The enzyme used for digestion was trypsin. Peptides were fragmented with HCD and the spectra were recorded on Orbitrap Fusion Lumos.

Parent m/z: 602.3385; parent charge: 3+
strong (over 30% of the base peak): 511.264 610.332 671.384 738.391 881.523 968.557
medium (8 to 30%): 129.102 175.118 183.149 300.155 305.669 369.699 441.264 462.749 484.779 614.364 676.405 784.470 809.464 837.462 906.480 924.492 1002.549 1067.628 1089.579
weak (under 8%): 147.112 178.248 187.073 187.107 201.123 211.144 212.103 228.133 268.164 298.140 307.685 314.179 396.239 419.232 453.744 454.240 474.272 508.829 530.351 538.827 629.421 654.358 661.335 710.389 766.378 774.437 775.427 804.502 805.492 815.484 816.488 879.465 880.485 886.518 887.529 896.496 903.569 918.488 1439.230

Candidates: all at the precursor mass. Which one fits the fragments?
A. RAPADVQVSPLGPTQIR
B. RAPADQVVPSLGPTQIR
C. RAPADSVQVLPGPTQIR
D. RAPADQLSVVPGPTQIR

RAPADVQVSPLGPTQIR, choice A.

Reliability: 0.99
Identified fragments: 175.12 is y(1) | 614.36 is y(5) | 307.69 is y(5) 2+ | 671.38 is y(6) | 784.47 is y(7) | 881.52 is y(8) | 441.26 is y(8) 2+ | 968.56 is y(9) | 484.78 is y(9) 2+ | 1067.63 is y(10) | 396.24 is b(4) | 511.26 is b(5) | 610.33 is b(6) | 305.67 is b(6) 2+ | 738.39 is b(7) | 369.70 is b(7) 2+ | 837.46 is b(8) | 419.23 is b(8) 2+ | 924.49 is b(9) | 462.75 is b(9) 2+ | 654.36 is y(6)-NH3 | 906.48 is b(9)-H2O | 453.74 is b(9)-H2O 2+ | 454.24 is b(9)-NH3 2+ | 809.46 is a(8) | 896.50 is a(9) | 183.15 is int(PL-CO) | 187.07 is int(AD) | 187.11 is int(VS) | 211.14 is int(PL) | 228.13 is int(VQ) | 268.16 is int(PLG)